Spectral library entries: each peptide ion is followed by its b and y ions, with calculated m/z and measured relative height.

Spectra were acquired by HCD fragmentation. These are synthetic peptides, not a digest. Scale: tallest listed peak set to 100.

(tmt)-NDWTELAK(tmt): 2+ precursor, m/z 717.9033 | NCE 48
344.213 [39.0] <b1>
345.223 [5.0] <y4 2+>
376.276 [26.0] <y1>
447.313 [17.0] <y2>
459.240 [100.0] <b2>
560.397 [6.0] <y3>
645.319 [11.0] <b3>
689.440 [3.0] <y4>
746.367 [8.0] <b4>
790.487 [2.0] <y5>
875.410 [8.0] <b5>
988.494 [1.0] <b6>

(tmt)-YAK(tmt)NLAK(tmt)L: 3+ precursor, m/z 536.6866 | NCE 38
132.102 [5.0] <y1>
393.234 [60.0] <b1>
411.268 [35.0] <b3 2+>
464.271 [30.0] <b2>
468.289 [75.0] <b4 2+>
489.360 [60.0] <y2>
524.831 [80.0] <b5 2+>
560.397 [55.0] <y3>
572.895 [45.0] <y6 2+>
608.413 [100.0] <y7 2+>
673.481 [30.0] <y4>
787.524 [40.0] <y5>
935.571 [10.0] <b4>
1119.693 [10.0] <b6>

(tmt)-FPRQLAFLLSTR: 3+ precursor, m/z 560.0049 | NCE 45
175.119 [89.0] <y1>
276.167 [12.0] <y2>
315.700 [38.0] <b3 2+>
363.199 [25.0] <y3>
377.239 [100.0] <b1>
379.729 [14.0] <b4 2+>
436.271 [11.0] <b5 2+>
471.790 [44.0] <b6 2+>
474.291 [4.0] <b2>
476.283 [38.0] <y4>
545.324 [64.0] <b7 2+>
589.367 [36.0] <y5>
601.866 [27.0] <b8 2+>
602.862 [5.0] <y10 2+>
630.393 [19.0] <b3>
651.388 [14.0] <y11 2+>
658.408 [5.0] <b9 2+>
701.924 [1.0] <b10 2+>
736.435 [38.0] <y6>
752.448 [5.0] <b11 2+>
758.451 [3.0] <b4>
807.472 [46.0] <y7>
871.535 [3.0] <b5>
920.556 [22.0] <y8>
942.572 [12.0] <b6>
1048.615 [23.0] <y9>
1089.641 [17.0] <b7>
1202.725 [5.0] <b8>

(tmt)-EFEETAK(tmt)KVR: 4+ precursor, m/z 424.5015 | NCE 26
175.119 [10.0] <y1>
274.187 [4.0] <y2>
277.531 [4.0] <y5 3+>
311.213 [35.0] <y6 3+>
354.227 [13.0] <y7 3+>
359.213 [22.0] <b1>
380.274 [25.0] <y4 2+>
397.242 [3.0] <y8 3+>
402.282 [7.0] <y3>
415.792 [58.0] <y5 2+>
446.264 [2.0] <y9 3+>
466.316 [100.0] <y6 2+>
506.281 [52.0] <b2>
507.629 [4.0] <b9 3+>
530.837 [60.0] <y7 2+>
595.359 [6.0] <y8 2+>
635.324 [41.0] <b3>
647.358 [3.0] <b7 2+>
668.893 [2.0] <y9 2+>
764.366 [19.0] <b4>
865.414 [1.0] <b5>

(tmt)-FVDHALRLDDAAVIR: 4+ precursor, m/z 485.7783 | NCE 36
175.119 [35.0] <y1>
194.139 [1.0] <y3 2+>
288.203 [24.0] <y2>
356.877 [4.0] <b7 3+>
364.700 [32.0] <b4 2+>
377.239 [25.0] <b1>
387.271 [30.0] <y3>
394.571 [1.0] <b8 3+>
400.219 [8.0] <b5 2+>
432.914 [8.0] <b9 3+>
450.593 [15.0] <y12 3+>
456.761 [2.0] <b6 2+>
458.309 [27.0] <y4>
471.256 [20.0] <b10 3+>
476.307 [16.0] <b2>
488.935 [3.0] <y13 3+>
494.935 [3.0] <b11 3+>
514.796 [4.0] <y9 2+>
529.346 [29.0] <y5>
534.811 [2.0] <b7 2+>
571.338 [38.0] <y10 2+>
589.331 [2.0] <b14 3+>
591.334 [100.0] <b3>
606.857 [77.0] <y11 2+>
644.373 [12.0] <y6>
648.867 [4.0] <b9 2+>
675.386 [10.0] <y12 2+>
706.380 [27.0] <b10 2+>
728.393 [3.0] <b4>
732.900 [5.0] <y13 2+>
741.899 [9.0] <b11 2+>
759.400 [4.0] <y7>
777.417 [8.0] <b12 2+>
782.434 [2.0] <y14 2+>
872.484 [4.0] <y8>

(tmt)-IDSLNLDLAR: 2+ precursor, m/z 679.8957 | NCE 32
175.119 [42.8] <y1>
343.254 [14.3] <b1>
359.240 [100.0] <y3>
458.281 [42.8] <b2>
658.397 [14.3] <b4>
772.440 [28.6] <b5>
901.510 [42.8] <y8>
1000.551 [85.7] <b7>
1016.537 [28.6] <y9>

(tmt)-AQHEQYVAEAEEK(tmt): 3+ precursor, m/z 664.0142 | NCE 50
283.666 [36.0] <b3 2+>
301.207 [32.0] <b1>
348.187 [39.0] <b4 2+>
376.276 [13.0] <y1>
412.217 [23.0] <b5 2+>
429.266 [100.0] <b2>
493.748 [1.0] <b6 2+>
505.318 [8.0] <y2>
566.325 [34.0] <b3>
634.361 [4.0] <y3>
695.367 [20.0] <b4>
705.398 [4.0] <y4>
823.426 [4.0] <b5>
834.441 [1.0] <y5>
905.478 [2.0] <y6>

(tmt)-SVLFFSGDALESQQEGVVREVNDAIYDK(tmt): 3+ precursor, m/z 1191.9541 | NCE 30
376.276 [100.0] <y1>
416.271 [25.0] <b2>
529.355 [50.0] <b3>
676.423 [25.0] <b4>
838.487 [75.0] <y5>
853.967 [25.0] <y13 2+>
1082.572 [25.0] <b8>
1246.645 [50.0] <y20 2+>
1368.688 [50.0] <b23 2+>

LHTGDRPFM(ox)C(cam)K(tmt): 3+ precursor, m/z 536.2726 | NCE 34
251.150 [62.0] <b2>
352.198 [5.0] <b3>
376.276 [3.0] <y1>
464.235 [2.0] <y5 2+>
542.286 [5.0] <y6 2+>
599.799 [2.0] <y7 2+>
628.310 [26.0] <y8 2+>
678.834 [100.0] <y9 2+>
680.347 [9.0] <b6>
683.342 [1.0] <y3>
747.363 [3.0] <y10 2+>